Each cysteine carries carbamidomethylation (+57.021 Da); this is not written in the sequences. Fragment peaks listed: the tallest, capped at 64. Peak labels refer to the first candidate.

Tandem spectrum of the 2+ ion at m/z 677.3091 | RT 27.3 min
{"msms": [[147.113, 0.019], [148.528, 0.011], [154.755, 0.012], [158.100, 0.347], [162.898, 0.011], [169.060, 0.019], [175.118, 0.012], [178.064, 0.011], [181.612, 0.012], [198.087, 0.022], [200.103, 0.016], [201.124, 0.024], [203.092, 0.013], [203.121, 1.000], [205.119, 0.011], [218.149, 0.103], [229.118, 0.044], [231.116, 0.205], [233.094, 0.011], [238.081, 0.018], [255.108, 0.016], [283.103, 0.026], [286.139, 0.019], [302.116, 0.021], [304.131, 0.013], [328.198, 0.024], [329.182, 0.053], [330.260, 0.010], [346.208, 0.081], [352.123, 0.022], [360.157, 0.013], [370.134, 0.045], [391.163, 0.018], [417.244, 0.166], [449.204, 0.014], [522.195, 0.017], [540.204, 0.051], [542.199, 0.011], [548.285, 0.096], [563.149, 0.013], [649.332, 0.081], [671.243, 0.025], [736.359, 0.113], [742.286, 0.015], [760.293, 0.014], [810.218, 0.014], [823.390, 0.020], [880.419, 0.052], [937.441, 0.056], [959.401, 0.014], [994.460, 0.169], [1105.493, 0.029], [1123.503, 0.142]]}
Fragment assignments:
* 147.113 = y1 +K
* 218.149 = y2 +A
* 346.208 = y3 +Q
* 417.244 = y4 +A
* 548.285 = y5 +M
* 649.332 = y6 +T
* 736.359 = y7 +S
* 823.390 = y8 +S
* 880.419 = y9 +G
* 937.441 = y10 +G
* 994.460 = y11 +G
* 1123.503 = y12 +E
* 231.116 = b2 +MV
* 360.157 = b3 +E
* 201.124 = y2-NH3
* 328.198 = y3-H2O
* 329.182 = y3-NH3
* 1105.493 = y12-H2O
* 203.121 = a2
* 200.103 = AQ internal
* 229.118 = VE internal
* 233.094 = TM internal
* 286.139 = VEG internal
* 304.131 = TMA internal
* 391.163 = STMA internal
Assignment: MVEGGGSSTMAQAK
Match confidence: 99%
Could also be: none in contention
Formula: C53H92N16O21S2
Monoisotopic mass: 1352.6064 Da
Precursor error: -2.1 ppm
Bond coverage: 12 of 13
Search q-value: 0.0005
From protein: Uroporphyrinogen decarboxylase (UROD, P06132)
Location: 165-178
Measured neutral mass: 1352.604 Da

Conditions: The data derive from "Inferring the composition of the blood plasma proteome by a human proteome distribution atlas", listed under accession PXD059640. Organism of origin: Homo sapiens. Peptides were produced with trypsin as the protease. Fragmentation was carried out by HCD, with Q Exactive as the instrument.